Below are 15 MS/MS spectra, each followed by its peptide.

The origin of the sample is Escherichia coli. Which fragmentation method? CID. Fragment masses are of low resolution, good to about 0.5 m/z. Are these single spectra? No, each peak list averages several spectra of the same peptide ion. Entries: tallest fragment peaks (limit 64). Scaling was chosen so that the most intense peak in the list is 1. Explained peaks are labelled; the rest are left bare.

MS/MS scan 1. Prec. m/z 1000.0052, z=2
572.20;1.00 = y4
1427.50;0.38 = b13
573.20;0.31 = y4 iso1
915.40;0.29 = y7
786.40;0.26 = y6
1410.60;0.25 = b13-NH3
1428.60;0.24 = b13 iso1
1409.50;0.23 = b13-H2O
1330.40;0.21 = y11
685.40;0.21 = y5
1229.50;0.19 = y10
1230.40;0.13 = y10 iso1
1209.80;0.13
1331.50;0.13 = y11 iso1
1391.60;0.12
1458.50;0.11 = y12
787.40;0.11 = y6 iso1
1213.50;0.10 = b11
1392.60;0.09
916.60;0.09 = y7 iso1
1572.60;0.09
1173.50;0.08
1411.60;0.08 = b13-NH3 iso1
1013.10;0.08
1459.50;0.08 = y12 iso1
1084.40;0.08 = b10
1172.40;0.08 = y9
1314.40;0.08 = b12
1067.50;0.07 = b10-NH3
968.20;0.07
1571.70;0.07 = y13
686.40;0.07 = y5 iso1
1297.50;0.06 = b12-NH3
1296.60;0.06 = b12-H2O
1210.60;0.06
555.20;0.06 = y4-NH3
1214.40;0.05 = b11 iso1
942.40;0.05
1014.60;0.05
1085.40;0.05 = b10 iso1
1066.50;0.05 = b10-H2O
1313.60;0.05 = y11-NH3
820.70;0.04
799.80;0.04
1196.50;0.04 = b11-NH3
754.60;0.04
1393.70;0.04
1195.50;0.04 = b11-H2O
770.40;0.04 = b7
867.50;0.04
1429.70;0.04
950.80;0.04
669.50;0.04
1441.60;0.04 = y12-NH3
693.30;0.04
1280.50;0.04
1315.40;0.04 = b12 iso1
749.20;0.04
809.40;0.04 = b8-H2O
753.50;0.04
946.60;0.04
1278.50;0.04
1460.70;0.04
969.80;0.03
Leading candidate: EANLLQTGWAETLPNWR
Estimated confidence: very strong, 99%
Modified residues: none
Cleavages seen: 9 of 16
Protein match: Protein YnjB (ynjB, P76223)
Residues whose order the peaks leave open: E1-L4, W9-A10, P14-R17

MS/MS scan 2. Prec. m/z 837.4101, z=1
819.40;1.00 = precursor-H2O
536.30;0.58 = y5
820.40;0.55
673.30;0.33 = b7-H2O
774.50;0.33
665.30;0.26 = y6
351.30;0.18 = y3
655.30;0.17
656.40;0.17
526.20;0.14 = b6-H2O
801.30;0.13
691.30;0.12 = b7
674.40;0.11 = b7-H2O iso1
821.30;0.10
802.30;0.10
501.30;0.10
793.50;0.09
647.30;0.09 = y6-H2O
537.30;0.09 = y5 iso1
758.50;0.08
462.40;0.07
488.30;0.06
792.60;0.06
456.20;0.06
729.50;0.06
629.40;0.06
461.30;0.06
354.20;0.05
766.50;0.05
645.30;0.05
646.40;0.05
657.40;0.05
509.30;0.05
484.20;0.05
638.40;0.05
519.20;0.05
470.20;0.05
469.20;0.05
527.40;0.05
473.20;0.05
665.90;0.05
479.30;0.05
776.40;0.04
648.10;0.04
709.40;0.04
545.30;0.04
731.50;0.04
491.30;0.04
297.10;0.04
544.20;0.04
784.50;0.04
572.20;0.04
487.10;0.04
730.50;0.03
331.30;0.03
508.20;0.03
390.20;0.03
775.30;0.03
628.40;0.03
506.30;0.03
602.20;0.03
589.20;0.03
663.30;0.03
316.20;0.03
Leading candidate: ATEGQGFK
Estimated confidence: very strong, 99%
Modified residues: none
Cleavages seen: 4 of 7
Protein match: L-arabinose-binding periplasmic protein (araF, P02924)
Residues whose order the peaks leave open: A1-T2, G4-Q5, G6-F7

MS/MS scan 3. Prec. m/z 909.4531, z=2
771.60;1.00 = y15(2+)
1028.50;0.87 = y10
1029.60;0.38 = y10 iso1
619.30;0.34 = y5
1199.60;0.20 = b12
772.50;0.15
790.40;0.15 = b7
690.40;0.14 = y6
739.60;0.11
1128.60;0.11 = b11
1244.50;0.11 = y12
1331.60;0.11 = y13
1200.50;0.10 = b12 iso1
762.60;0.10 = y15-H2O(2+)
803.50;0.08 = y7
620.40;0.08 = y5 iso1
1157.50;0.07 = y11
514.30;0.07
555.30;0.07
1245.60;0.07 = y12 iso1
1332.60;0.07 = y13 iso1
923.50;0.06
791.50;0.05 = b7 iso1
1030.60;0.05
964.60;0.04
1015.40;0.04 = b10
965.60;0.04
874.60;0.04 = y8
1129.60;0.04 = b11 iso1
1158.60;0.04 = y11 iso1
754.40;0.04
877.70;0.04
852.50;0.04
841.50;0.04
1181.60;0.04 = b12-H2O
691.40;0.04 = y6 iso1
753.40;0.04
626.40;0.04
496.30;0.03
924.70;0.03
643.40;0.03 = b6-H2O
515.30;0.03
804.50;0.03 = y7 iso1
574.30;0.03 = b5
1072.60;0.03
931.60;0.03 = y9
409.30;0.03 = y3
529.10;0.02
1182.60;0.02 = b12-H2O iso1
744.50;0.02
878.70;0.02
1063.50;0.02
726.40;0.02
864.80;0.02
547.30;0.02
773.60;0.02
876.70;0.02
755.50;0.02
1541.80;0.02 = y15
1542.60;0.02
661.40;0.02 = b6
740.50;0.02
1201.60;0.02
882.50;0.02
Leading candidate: FEPLSSEPGALAPLM[Oxidation]DK
Estimated confidence: very strong, 99%
Modified residues: oxidation on M15
Cleavages seen: 11 of 16
Protein match: Endonuclease V (nfi, P68739)
Residues whose order the peaks leave open: F1-E2, P3-L4, P13-L14, M15-K17

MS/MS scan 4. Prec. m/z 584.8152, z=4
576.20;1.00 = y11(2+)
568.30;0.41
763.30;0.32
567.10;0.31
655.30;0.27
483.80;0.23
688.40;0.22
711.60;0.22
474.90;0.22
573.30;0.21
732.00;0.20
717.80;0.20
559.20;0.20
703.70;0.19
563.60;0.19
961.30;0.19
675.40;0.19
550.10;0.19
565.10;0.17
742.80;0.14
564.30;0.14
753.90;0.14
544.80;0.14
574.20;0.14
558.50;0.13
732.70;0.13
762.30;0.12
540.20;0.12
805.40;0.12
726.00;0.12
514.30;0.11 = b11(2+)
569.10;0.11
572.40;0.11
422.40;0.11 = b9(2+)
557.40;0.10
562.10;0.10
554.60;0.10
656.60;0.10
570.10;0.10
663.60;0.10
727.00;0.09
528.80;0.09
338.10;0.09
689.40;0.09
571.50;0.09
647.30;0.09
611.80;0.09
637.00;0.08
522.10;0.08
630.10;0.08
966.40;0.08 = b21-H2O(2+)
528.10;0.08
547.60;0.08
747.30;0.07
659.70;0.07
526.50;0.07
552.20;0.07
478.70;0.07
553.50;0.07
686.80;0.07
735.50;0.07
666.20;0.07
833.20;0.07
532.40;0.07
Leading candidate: GASGGHC[Carbamidomethyl]DTAIASALSIIVAPLVR
Estimated confidence: strong, 85%
Could also be: something else, very weak, 15%
Modified residues: carbamidomethylation on C7
Cleavages seen: 3 of 23
Protein match: Citrate lyase alpha chain (citF, P75726)
Residues whose order the peaks leave open: G1-T9, A10-I11, A12-S13, A14-R24

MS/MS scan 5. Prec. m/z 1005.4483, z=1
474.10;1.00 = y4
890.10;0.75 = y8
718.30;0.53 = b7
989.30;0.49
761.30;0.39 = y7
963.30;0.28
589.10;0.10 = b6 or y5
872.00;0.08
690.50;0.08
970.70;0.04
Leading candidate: DEATDGEIR
Estimated confidence: very strong, 99%
Modified residues: none
Cleavages seen: 4 of 8
Protein match: UDP-N-acetylmuramoyl-L-alanyl-D-glutamate--2,6-diaminopimelate ligase (murE, P22188)
Residues whose order the peaks leave open: A3-D5, G6-E7, I8-R9

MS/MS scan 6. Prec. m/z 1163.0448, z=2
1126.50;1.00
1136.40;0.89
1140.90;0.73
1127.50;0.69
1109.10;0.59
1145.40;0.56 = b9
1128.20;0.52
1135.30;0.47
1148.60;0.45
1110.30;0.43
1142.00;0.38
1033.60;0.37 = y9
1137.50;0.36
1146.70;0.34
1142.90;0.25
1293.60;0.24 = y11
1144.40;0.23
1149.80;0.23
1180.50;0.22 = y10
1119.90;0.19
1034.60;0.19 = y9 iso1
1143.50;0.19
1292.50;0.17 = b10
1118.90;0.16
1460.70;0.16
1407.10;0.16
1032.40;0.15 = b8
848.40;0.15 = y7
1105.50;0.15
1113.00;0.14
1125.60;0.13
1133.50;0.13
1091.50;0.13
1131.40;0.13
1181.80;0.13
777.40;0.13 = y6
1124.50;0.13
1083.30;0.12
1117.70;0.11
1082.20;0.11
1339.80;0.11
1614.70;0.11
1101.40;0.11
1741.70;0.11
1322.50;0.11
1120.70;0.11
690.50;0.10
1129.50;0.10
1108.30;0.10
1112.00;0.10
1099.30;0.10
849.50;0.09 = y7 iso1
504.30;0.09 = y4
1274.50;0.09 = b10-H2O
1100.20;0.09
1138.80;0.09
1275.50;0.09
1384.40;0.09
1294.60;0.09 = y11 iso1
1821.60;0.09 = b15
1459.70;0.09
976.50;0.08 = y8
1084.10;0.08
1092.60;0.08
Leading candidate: FNLTDYDYLFGQASWLTDR
Estimated confidence: strong, 90%
Modified residues: none
Cleavages seen: 7 of 18
Protein match: Uncharacterized protein YdiY (ydiY, P76206)
Residues whose order the peaks leave open: F1-Y8, S14-W15, L16-R19

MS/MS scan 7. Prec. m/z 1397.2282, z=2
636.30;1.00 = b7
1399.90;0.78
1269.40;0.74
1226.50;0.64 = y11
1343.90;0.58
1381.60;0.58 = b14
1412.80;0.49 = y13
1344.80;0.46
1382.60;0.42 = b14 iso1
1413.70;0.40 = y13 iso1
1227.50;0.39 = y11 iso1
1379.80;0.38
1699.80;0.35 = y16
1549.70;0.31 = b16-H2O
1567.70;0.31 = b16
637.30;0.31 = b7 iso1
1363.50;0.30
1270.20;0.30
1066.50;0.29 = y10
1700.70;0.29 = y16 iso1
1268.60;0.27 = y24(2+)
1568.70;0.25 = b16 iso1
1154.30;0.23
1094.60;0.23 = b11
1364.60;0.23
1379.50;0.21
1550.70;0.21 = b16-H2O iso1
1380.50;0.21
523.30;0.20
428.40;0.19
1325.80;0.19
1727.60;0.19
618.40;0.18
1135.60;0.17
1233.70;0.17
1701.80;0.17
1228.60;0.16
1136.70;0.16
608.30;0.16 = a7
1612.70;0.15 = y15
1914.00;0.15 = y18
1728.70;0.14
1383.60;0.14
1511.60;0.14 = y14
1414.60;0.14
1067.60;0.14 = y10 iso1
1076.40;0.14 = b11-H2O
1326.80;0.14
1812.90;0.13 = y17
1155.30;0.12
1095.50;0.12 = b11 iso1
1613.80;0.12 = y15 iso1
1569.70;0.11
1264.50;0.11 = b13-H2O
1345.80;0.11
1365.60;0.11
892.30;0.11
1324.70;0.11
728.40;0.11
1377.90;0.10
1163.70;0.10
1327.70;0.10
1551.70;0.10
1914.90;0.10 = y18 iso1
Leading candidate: AADAHGIPFTLSTVSVC[Carbamidomethyl]PIEEVAPAIK
Estimated confidence: very strong, 99%
Modified residues: carbamidomethylation on C17
Cleavages seen: 10 of 26
Protein match: L-lactate dehydrogenase (lldD, P33232)
Residues whose order the peaks leave open: A1-D3, A4-I7, P8-F9, S15-V16, P18-K27

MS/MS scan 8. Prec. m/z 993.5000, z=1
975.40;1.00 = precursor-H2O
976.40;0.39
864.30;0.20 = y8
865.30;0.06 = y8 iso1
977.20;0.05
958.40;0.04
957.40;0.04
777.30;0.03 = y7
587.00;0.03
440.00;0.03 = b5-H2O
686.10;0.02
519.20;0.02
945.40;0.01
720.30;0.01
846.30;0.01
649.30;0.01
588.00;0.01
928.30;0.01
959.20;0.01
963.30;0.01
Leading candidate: ESGALFVDR
Estimated confidence: very strong, 99%
Modified residues: none
Cleavages seen: 2 of 8
Protein match: Inorganic pyrophosphatase (ppa, P0A7A9)
Residues whose order the peaks leave open: G3-R9

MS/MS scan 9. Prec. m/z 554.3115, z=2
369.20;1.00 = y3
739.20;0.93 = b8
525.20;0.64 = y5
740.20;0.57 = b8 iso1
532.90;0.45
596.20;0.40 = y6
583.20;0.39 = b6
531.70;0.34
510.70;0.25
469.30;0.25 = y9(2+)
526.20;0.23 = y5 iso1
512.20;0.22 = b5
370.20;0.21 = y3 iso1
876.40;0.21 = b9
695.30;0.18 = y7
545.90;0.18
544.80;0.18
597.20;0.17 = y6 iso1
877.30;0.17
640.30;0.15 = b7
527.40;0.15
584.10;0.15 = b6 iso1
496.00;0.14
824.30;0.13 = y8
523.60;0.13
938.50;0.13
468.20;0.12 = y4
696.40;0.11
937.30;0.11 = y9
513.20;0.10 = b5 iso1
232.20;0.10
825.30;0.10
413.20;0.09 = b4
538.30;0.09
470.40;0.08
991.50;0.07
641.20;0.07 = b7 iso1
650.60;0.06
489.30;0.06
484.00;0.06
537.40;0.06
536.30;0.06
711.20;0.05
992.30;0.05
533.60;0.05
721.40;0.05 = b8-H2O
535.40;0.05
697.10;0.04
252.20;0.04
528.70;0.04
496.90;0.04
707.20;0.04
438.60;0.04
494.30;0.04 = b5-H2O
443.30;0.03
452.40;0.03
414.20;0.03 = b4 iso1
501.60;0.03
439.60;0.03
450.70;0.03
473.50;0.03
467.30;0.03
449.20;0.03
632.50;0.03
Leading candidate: AVLEVAGVHNV
Estimated confidence: very strong, 99%
Modified residues: none
Cleavages seen: 8 of 10
Protein match: Small ribosomal subunit protein uS5 (rpsE, P0A7W1)
Residues whose order the peaks leave open: A1-V2, N10-V11

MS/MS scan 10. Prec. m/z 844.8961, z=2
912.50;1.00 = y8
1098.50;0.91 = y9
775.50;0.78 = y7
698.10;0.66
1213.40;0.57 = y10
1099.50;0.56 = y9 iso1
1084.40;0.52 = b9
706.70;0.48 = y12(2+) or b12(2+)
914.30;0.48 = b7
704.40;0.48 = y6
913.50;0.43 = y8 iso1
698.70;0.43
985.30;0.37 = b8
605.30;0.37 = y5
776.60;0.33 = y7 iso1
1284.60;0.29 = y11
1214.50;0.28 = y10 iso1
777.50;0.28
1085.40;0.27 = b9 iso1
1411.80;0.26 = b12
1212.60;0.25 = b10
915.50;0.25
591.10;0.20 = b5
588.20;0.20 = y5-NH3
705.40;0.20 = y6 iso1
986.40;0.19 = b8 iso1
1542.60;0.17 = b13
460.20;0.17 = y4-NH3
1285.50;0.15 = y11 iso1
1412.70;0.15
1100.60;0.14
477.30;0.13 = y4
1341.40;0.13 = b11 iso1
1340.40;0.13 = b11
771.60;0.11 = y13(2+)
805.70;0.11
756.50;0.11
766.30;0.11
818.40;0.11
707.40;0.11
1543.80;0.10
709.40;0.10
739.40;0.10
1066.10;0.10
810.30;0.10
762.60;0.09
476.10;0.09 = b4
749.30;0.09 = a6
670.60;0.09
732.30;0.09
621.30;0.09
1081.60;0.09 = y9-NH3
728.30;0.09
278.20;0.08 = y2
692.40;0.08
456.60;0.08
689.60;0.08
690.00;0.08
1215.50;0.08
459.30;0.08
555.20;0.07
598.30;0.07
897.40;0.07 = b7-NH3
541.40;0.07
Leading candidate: FEQADWHAVQQAMK
Estimated confidence: very strong, 99%
Modified residues: none
Cleavages seen: 12 of 13
Protein match: Isocitrate dehydrogenase kinase/phosphatase (aceK, P11071)
Residues whose order the peaks leave open: E2-Q3

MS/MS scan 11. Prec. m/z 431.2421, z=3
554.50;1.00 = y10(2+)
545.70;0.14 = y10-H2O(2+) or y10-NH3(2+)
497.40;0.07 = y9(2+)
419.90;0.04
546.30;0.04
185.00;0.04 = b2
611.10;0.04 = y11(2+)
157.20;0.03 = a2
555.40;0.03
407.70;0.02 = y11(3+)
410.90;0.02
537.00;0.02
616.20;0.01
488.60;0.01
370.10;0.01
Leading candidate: ALNNGTLQHPVK
Estimated confidence: strong, 90%
Modified residues: none
Cleavages seen: 3 of 11
Protein match: Small ribosomal subunit protein uS5 (rpsE, P0A7W1)
Residues whose order the peaks leave open: N4-K12

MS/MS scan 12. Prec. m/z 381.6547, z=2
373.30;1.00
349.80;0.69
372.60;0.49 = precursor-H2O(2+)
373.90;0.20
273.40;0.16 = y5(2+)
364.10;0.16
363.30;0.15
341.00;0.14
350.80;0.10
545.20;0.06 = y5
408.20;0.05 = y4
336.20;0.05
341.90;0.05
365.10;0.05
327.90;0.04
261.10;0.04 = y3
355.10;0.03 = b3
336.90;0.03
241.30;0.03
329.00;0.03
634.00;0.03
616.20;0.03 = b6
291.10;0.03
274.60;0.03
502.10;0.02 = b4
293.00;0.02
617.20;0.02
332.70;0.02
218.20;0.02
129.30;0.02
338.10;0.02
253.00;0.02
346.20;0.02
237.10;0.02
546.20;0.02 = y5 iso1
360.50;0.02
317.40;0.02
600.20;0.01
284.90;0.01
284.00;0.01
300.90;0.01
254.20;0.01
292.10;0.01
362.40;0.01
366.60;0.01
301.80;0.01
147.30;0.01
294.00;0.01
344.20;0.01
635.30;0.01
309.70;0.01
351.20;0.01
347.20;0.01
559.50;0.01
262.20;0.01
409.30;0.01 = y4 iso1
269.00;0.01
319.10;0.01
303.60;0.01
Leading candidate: C[Carbamidomethyl]GHM[Oxidation]GGK
Estimated confidence: very strong, 99%
Modified residues: carbamidomethylation on C1 and oxidation on M4
Cleavages seen: 4 of 6
Protein match: Isocitrate lyase (aceA, P0A9G6)
Residues whose order the peaks leave open: C1-G2

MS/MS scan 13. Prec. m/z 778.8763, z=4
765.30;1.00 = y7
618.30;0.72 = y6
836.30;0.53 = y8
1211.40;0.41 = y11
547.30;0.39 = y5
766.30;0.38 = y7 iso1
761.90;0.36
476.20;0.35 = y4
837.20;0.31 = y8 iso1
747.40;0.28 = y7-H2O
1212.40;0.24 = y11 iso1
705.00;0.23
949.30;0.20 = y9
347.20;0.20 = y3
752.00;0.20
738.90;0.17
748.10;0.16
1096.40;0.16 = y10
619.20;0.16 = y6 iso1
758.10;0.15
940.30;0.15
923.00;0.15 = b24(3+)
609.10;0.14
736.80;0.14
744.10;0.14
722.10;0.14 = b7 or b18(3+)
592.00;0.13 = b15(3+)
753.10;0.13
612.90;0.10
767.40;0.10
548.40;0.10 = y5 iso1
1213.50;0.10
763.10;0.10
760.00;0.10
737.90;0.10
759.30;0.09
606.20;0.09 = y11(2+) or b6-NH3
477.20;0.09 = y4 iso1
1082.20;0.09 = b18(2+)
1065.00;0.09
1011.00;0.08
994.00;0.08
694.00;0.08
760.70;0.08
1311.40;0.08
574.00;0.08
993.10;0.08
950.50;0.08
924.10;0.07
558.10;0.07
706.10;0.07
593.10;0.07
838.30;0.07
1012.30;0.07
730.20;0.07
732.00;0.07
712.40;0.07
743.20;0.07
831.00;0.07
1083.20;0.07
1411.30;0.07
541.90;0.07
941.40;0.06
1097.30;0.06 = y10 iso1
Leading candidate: AAFDFAVEHQSVERWQDM[Oxidation]LAFAAEVTK
Estimated confidence: very strong, 99%
Modified residues: oxidation on M18
Cleavages seen: 10 of 26
Protein match: ATP synthase subunit delta (atpH, P0ABA4)
Residues whose order the peaks leave open: A1-W15, V25-K27

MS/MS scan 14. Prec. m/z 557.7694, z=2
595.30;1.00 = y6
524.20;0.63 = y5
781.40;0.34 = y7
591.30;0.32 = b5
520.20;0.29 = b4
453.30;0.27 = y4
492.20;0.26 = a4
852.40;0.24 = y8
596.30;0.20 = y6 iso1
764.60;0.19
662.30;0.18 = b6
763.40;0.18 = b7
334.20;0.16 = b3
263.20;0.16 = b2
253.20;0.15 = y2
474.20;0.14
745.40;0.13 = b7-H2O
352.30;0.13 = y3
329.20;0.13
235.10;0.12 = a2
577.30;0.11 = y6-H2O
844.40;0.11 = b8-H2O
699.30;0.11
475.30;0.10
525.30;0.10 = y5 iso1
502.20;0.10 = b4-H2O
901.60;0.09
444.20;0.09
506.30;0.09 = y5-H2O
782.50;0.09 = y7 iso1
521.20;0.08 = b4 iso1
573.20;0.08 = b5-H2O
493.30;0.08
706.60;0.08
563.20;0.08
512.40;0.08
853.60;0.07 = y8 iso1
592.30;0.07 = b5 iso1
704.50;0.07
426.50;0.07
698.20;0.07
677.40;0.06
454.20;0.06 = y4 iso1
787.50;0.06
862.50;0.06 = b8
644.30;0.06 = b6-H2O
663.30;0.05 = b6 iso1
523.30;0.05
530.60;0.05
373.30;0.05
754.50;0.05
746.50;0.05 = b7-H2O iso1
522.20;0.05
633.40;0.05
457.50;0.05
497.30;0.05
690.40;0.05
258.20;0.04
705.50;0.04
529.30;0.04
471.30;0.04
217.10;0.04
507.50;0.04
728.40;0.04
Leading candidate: FDAWAATVPH
Estimated confidence: very strong, 99%
Modified residues: none
Cleavages seen: 7 of 9
Protein match: Uronate isomerase (uxaC, P0A8G3)
Residues whose order the peaks leave open: F1-D2, P9-H10

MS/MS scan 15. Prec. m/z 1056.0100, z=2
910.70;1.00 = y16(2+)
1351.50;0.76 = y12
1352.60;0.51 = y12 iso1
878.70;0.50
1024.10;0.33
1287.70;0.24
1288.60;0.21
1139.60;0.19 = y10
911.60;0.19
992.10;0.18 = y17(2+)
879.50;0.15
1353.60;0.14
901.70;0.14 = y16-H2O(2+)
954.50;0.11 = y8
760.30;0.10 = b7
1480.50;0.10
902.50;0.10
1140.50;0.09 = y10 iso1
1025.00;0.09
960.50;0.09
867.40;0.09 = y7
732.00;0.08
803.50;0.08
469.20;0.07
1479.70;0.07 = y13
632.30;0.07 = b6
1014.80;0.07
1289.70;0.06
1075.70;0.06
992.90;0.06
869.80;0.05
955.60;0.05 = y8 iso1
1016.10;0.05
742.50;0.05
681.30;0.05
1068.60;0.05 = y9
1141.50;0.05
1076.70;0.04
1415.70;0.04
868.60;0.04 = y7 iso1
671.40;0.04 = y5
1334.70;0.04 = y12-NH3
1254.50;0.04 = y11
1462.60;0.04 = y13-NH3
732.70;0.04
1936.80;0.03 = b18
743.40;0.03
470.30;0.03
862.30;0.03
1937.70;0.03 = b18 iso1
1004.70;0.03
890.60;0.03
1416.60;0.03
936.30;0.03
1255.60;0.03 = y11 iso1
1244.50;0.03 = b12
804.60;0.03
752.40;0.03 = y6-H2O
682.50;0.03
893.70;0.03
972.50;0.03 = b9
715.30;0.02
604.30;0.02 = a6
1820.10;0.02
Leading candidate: GAYPGWQPDANSPVM[Oxidation]HLVR
Estimated confidence: very strong, 99%
Modified residues: oxidation on M15
Cleavages seen: 11 of 18
Protein match: Cytosol non-specific dipeptidase (pepD, P15288)
Residues whose order the peaks leave open: G1-A2, P4-W6, P13-V14, M15-V18